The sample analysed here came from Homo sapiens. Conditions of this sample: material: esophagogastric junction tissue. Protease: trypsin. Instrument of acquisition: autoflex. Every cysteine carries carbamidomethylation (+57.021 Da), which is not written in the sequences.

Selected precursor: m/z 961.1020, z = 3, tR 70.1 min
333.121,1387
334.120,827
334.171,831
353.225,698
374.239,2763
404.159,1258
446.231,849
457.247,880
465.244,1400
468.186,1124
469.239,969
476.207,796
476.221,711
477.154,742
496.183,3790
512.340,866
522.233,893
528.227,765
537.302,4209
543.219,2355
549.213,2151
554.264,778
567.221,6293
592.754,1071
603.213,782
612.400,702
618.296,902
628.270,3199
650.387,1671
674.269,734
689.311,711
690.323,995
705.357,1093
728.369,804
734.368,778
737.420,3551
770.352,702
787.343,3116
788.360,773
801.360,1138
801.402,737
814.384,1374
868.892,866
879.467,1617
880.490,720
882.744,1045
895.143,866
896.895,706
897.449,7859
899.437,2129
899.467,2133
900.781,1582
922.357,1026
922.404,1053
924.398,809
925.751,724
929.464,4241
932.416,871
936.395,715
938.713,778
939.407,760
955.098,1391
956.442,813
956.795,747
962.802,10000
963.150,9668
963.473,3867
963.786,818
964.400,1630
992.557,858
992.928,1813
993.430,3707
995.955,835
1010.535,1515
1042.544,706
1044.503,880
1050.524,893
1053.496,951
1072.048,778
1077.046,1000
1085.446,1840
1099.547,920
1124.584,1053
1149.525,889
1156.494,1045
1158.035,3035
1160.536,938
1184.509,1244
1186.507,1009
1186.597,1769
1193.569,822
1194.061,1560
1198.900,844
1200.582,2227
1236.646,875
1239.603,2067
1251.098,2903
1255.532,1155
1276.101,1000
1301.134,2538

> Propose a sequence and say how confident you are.
TCAYAPSGNYVACGGLDNICSIYNLK
Confidence in the match: 0.99
Other contenders: none in contention

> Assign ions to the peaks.
| m/z | ion |
|---|---|
| 374.239 | y3 |
| 537.302 | y4 |
| 650.387 | y5 |
| 737.420 | y6 |
| 897.449 | y7 |
| 1010.535 | y8 |
| 1124.584 | y9 |
| 1239.603 | y10 |
| 705.357 | y12++ |
| 1158.035 | y21++ |
| 1193.569 | y22++ |
| 333.121 | b3 |
| 496.183 | b4 |
| 567.221 | b5 |
| 922.357 | b9 |
| 1085.446 | b10 |
| 1184.509 | b11 |
| 1255.532 | b12 |
| 1149.525 | y21-NH3++ |
| 549.213 | b5-H2O |
| 955.098 | prec-H2O+++ |
| 1194.061 | y22++ iso1 |